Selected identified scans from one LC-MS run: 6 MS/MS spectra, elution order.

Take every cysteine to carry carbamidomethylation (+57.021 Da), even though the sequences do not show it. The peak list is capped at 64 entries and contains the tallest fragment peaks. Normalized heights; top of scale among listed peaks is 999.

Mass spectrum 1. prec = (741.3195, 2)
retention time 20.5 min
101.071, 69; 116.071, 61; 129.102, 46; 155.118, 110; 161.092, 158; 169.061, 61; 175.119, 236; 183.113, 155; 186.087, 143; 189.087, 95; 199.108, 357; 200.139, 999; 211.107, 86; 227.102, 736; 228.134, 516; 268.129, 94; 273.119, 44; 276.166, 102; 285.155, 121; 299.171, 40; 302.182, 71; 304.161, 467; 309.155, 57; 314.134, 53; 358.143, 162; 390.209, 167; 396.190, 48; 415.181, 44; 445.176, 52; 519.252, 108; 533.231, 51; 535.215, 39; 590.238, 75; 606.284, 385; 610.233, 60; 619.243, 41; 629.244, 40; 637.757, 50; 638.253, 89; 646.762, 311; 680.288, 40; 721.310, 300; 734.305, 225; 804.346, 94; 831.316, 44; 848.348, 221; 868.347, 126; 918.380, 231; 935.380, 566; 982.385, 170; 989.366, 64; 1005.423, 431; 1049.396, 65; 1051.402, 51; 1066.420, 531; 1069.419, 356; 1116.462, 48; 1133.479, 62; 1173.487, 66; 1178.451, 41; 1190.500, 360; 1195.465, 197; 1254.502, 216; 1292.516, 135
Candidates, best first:
1. NLGQSNM[+15.9949]DSENTR (confidence 0.99)
Modified residues: oxidation on M7
Bonds covered: 11 of 12
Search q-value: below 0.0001
From protein: Serine-protein kinase ATM (ATM, Q13315)
Taxon: Homo sapiens
Neutral mass: 1480.624 Da
Matched peaks: 101.071 (Q immonium), 175.119 (y1), 200.139 (a2), 211.107 (b2-NH3), 228.134 (b2), 268.129 (b3-NH3), 273.119 (int(GQS)), 276.166 (y2), 285.155 (b3), 299.171 (int(LGQ)), 390.209 (y3), 396.190 (b4-NH3), 519.252 (y4), 535.215 (y9++), 590.238 (y10-H2O++), 606.284 (y5), 619.243 (y11-NH3++), 721.310 (y6), 804.346 (y7-CH4SO), 868.347 (y7), 982.385 (y8), 1005.423 (y9-CH4SO), 1051.402 (y9-H2O), 1069.419 (y9), 1133.479 (y10-CH4SO), 1190.500 (y11-CH4SO), 1254.502 (y11)
Probably co-isolated: TSPEMSNSNNDER (2+, m/z 740.80): 189.087 (b2), 304.161 (y2), 415.181 (b4), 533.231 (y4), 734.305 (y6), 848.348 (y7), 935.380 (y8), 1066.420 (y9), 1195.465 (y10), 1292.516 (y11)

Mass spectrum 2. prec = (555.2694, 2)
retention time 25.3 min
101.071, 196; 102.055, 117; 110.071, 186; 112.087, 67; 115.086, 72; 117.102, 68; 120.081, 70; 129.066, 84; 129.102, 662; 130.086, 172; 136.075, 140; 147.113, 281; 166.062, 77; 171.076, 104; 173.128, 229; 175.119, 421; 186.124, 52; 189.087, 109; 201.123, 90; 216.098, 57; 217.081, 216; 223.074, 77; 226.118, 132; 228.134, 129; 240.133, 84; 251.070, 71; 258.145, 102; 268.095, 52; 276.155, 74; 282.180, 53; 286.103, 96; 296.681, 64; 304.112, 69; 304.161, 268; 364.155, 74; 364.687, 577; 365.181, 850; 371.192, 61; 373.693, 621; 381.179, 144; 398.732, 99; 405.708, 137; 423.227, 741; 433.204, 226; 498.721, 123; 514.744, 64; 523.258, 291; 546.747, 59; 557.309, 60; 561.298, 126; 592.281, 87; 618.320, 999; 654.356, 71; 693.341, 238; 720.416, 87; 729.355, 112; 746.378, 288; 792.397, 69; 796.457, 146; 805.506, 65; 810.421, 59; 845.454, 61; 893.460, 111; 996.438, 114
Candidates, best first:
1. TDSLTSGATEK (confidence 0.90)
Modified residues: none
Bonds covered: 5 of 10
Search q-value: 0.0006
From protein: High affinity cGMP-specific 3',5'-cyclic phosphodiesterase 9A (PDE9A, O76083)
Taxon: Homo sapiens
Neutral mass: 1108.524 Da
Matched peaks: 102.055 (E immonium), 129.102 (y1-H2O), 130.086 (y1-NH3), 147.113 (y1), 189.087 (a2), 217.081 (b2), 258.145 (y2-H2O), 276.155 (y2), 286.103 (b3-H2O), 304.112 (b3), 693.341 (y7), 893.460 (y9)

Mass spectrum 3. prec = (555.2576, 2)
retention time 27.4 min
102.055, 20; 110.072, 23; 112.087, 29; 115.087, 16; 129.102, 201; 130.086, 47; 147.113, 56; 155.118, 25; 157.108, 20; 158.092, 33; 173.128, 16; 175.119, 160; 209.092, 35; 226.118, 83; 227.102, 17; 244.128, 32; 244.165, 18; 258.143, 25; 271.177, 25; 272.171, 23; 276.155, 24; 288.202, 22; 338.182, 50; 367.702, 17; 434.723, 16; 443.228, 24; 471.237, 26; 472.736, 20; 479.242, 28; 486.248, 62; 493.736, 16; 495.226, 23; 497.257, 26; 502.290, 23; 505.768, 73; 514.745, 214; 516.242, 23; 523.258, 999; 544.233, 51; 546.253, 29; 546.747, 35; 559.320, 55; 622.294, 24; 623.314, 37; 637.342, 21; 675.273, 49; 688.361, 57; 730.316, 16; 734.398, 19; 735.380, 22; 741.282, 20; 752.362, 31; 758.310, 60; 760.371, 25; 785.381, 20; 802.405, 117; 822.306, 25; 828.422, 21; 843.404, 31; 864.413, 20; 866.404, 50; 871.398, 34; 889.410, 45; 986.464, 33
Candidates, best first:
1. REEEMM[+15.9949]IR (confidence 0.85)
Modified residues: oxidation on M6
Bonds covered: 4 of 7
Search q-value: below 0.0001
From protein: Splicing factor, proline- and glutamine-rich (SFPQ, P23246)
Taxon: Homo sapiens
Neutral mass: 1108.501 Da
Matched peaks: 102.055 (E immonium), 112.087 (R-NH3 immonium), 157.108 (y1-H2O), 158.092 (y1-NH3), 175.119 (y1), 271.177 (y2-NH3), 288.202 (y2), 516.242 (a4), 523.258 (prec-CH4SO++), 544.233 (b4), 546.253 (prec-H2O++), 546.747 (prec-NH3++), 675.273 (b5), 758.310 (b6-CH4SO), 822.306 (b6), 871.398 (b7-CH4SO), 889.410 (y7-CH4SO)

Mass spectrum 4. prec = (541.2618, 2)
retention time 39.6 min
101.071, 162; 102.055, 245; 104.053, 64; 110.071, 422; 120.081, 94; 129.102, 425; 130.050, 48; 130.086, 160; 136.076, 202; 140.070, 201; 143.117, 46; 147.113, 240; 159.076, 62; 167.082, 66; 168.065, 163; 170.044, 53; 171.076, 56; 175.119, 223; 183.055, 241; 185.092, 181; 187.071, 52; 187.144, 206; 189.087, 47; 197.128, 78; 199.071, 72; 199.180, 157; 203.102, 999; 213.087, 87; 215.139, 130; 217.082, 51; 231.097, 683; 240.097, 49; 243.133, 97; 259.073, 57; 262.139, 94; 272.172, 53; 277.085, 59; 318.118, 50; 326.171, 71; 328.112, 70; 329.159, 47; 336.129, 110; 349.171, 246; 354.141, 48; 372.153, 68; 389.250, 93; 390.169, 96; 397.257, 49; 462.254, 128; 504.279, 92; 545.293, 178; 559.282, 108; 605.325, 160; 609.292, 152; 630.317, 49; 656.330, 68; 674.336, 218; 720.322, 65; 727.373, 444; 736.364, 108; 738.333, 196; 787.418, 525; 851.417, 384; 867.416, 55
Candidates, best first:
1. TELEM[+15.9949]LSDK (confidence 0.90)
Modified residues: oxidation on M5
Bonds covered: 7 of 8
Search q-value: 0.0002
From protein: Utrophin (UTRN, P46939)
Taxon: Homo sapiens
Neutral mass: 1080.509 Da
Matched peaks: 102.055 (E immonium), 104.053 (M immonium), 129.102 (y1-H2O), 130.086 (y1-NH3), 147.113 (y1), 203.102 (a2), 213.087 (b2-H2O), 231.097 (b2), 262.139 (y2), 326.171 (b3-H2O), 349.171 (y3), 390.169 (int(LEM[+15.9949])), 462.254 (y4), 545.293 (y5-CH4SO), 609.292 (y5), 674.336 (y6-CH4SO), 720.322 (y6-H2O), 738.333 (y6), 787.418 (y7-CH4SO), 851.417 (y7)

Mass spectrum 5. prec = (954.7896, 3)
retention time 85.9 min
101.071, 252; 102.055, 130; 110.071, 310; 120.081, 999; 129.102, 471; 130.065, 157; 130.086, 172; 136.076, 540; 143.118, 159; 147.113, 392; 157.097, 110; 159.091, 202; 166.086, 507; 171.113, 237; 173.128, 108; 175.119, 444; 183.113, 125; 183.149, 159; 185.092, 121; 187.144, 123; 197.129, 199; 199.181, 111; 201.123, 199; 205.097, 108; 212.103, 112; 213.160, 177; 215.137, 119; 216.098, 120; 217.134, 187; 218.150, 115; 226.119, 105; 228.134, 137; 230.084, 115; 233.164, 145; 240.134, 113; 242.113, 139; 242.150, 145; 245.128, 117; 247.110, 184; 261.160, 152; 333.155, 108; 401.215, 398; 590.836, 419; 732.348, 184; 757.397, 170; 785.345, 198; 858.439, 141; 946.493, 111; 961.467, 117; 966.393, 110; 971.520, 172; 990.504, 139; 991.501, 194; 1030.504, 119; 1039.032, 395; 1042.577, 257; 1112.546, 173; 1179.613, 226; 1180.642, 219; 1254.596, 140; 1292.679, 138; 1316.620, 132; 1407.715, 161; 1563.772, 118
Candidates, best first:
1. VM[+15.9949]GGYDFPGSNSNIDLHALTGWIPER (confidence 0.90)
Modified residues: oxidation on M2
Bonds covered: 12 of 25
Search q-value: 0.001
From protein: Calpain-7 (CAPN7, Q9Y6W3)
Taxon: Homo sapiens
Neutral mass: 2861.347 Da
Matched peaks: 102.055 (E immonium), 110.071 (H immonium), 120.081 (F immonium), 136.076 (Y immonium), 159.091 (W immonium), 175.119 (y1), 183.113 (b2-CH4SO), 240.134 (b3-CH4SO), 242.113 (int(PGS)), 247.110 (b2), 401.215 (y3), 757.397 (y6), 858.439 (y7), 971.520 (y8), 990.504 (y18++), 1030.504 (y19-NH3++), 1039.032 (y19++), 1042.577 (y9), 1112.546 (y20++), 1179.613 (y10), 1407.715 (y12)

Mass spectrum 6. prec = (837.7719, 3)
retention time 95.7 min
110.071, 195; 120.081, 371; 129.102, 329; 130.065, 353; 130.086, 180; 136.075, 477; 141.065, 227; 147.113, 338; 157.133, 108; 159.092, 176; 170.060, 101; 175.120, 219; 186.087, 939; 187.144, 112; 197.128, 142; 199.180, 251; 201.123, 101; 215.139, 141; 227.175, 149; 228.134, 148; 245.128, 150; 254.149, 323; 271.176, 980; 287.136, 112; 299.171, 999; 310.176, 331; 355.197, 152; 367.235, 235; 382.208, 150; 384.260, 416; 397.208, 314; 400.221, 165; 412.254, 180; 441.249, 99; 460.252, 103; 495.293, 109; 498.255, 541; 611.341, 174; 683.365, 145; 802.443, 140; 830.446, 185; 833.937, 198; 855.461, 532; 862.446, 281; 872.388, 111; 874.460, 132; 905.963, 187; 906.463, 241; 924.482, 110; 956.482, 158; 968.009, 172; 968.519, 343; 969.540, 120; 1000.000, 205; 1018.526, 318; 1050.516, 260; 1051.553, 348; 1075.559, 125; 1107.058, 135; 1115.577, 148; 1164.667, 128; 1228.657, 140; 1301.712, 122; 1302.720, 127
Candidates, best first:
1. GGALLTSTSGPGFHLM[+15.9949]LPFITSYK (confidence 0.99)
Modified residues: oxidation on M16
Bonds covered: 17 of 23
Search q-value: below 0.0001
From protein: Erlin-2 (ERLIN2, O94905)
Taxon: Homo sapiens
Neutral mass: 2510.294 Da
Matched peaks: 110.071 (H immonium), 120.081 (F immonium), 129.102 (y1-H2O), 130.086 (y1-NH3), 136.075 (Y immonium), 147.113 (y1), 186.087 (b3), 187.144 (int(LT-CO)), 197.128 (int(LT-H2O)), 199.180 (int(LL-CO)), 215.139 (int(LT)), 227.175 (int(LL)), 245.128 (int(PF)), 271.176 (a4), 299.171 (b4), 310.176 (y2), 384.260 (a5), 397.208 (y3), 412.254 (b5), 495.293 (b6-H2O), 498.255 (y4), 611.341 (y5), 683.365 (y11++), 830.446 (y15-CH4SO++), 833.937 (y14++), 855.461 (y7), 862.446 (y15++), 905.963 (y16++), 906.463 (y16++ isotope), 924.482 (b11-H2O), 956.482 (y17++), 968.009 (y18-CH4SO++), 1000.000 (y18++), 1018.526 (y19-CH4SO++), 1050.516 (y19++), 1107.058 (y20++), 1115.577 (y9), 1164.667 (y10-CH4SO), 1228.657 (y10)

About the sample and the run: Material from Homo sapiens was analysed. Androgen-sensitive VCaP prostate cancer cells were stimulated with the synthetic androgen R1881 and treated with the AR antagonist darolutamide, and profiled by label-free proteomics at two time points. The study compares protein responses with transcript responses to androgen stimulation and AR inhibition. Recorded for this sample: strain: VCaP; material: prostate cancer cell line. Digestion was done with trypsin. Run on Q Exactive Plus, fragmented with HCD.